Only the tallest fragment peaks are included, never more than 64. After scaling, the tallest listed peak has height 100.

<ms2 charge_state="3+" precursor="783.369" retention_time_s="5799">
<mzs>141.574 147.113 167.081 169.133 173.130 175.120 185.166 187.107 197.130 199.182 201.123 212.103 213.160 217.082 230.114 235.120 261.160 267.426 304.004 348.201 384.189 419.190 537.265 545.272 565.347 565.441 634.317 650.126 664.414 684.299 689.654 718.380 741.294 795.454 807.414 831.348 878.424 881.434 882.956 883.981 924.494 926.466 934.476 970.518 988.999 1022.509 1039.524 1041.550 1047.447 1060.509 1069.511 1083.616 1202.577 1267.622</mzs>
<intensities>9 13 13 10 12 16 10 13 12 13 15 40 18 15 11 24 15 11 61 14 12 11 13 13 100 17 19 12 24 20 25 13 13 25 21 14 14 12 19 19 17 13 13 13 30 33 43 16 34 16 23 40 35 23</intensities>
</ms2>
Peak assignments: 147.113 y1 +K; 565.347 y5; 664.414 y6 +V; 795.454 y7 +M; 924.494 y8 +E; 1039.524 y9 +D; 1202.577 y10 +Y; 212.103 b2 +PN; 537.265 b5 +PDL; 684.299 b6 +M[Oxidation]; 1047.447 b9 +FTD; 201.123 y2-NH3; 1022.509 y9-NH3; 348.201 int. PHI
Potential peptides:
1. PNPDLM[Oxidation]FTDVYDEMVPHIAK (almost certain)
PTMs: oxidation on M6; Monoisotopic mass: 2347.0865 Da; Share of listed intensity explained: 38%; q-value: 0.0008; Source protein: 2-oxoisovalerate dehydrogenase subunit alpha (bckdha, Q4VBU0); Location: 404-423; Protein's organism: Danio rerio; Order not fixed by the main ion series: P1-N2, P3-L5, F7-D9, P16-A19

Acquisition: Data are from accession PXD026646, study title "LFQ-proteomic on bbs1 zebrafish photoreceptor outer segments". Sample organism: Danio rerio. Sample conditions: material: photoreceptor outer segments (retina); genotype: bbs1 knockout; time: adult, 5 months; extract: sucrose gradient enriched outer segments. The enzyme used for digestion was trypsin. MS2 spectra: HCD, acquired on Q Exactive HF.